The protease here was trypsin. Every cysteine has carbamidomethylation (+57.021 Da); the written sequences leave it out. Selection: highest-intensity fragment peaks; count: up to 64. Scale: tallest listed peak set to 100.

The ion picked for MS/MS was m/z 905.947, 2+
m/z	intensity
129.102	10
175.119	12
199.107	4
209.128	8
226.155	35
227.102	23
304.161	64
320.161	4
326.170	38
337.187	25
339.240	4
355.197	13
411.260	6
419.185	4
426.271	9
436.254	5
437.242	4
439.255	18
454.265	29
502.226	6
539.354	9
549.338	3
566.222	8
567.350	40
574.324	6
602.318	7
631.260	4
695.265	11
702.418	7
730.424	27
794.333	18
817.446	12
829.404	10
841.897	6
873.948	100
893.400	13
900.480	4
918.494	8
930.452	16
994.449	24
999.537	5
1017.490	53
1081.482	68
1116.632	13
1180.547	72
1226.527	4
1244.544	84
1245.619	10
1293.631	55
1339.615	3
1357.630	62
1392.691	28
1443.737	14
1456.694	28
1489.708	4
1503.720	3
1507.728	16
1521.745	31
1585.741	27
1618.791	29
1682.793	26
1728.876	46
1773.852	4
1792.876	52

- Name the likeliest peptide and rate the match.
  {"KPEVLYSTVVEM[Oxidation]DER": "99%"}

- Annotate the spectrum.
  175.119 y1; 304.161 y2; 419.185 y3; 566.222 y4; 695.265 y5; 794.333 y6; 893.400 y7; 994.449 y8; 1081.482 y9; 1244.544 y10; 1357.630 y11; 1456.694 y12; 1585.741 y13; 1682.793 y14; 841.897 y14^2+; 226.155 b2; 355.197 b3; 454.265 b4; 567.350 b5; 817.446 b7; 918.494 b8; 1116.632 b10; 1507.728 b13; 502.226 y4-CH4SO; 829.404 y7-CH4SO; 930.452 y8-CH4SO; 1017.490 y9-CH4SO; 1180.547 y10-CH4SO; 1226.527 y10-H2O; 1293.631 y11-CH4SO; 1339.615 y11-H2O; 1392.691 y12-CH4SO; 1521.745 y13-CH4SO; 1618.791 y14-CH4SO; 209.128 b2-NH3; 337.187 b3-H2O; 436.254 b4-H2O; 437.242 b4-NH3; 549.338 b5-H2O; 900.480 b8-H2O; 1443.737 b13-CH4SO; 426.271 a4; 539.354 a5; 873.948 precursor-CH4SO^2+; 199.107 internal PE-CO; 227.102 internal PE; 326.170 internal PEV; 439.255 internal PEVL; 602.318 internal PEVLY

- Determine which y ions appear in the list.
  y1, y2, y3, y4, y5, y6, y7, y8, y9, y10, y11, y12, y13 and y14.

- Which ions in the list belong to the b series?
  b2, b3, b4, b5, b7, b8, b10 and b13.

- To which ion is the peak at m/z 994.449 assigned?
  Identity of m/z 994.449: y8 - the last 8 residues (TVVEMDER), charge 1+.

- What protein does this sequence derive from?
  5-oxoprolinase (SMACR_03136, A0A8S8ZXX1), residues 126 to 140.